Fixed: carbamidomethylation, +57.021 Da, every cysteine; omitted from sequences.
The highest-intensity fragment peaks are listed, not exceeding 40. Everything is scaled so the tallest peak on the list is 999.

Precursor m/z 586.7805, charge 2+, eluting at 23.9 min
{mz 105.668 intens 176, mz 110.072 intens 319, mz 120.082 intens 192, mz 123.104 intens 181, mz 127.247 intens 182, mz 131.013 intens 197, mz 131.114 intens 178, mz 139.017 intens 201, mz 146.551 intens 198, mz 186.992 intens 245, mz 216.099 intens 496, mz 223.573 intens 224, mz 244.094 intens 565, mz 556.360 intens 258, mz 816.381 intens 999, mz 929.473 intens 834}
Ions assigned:
816.381,y6
929.473,y7
244.094,b2
216.099,a2
110.072,imm. H
120.082,imm. F
Plausible peptides:
* NEINDFHQR (90%)
PTMs: none | Theoretical neutral mass: 1171.5370 Da | Precursor error: +8.0 ppm | Share of listed intensity explained: 63% | Bond coverage: 2 of 8 | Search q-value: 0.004 | Measured neutral mass: 1171.546 Da

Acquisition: Digestion of the proteins employed trypsin. Instrument: Orbitrap Fusion Lumos; fragmentation: HCD.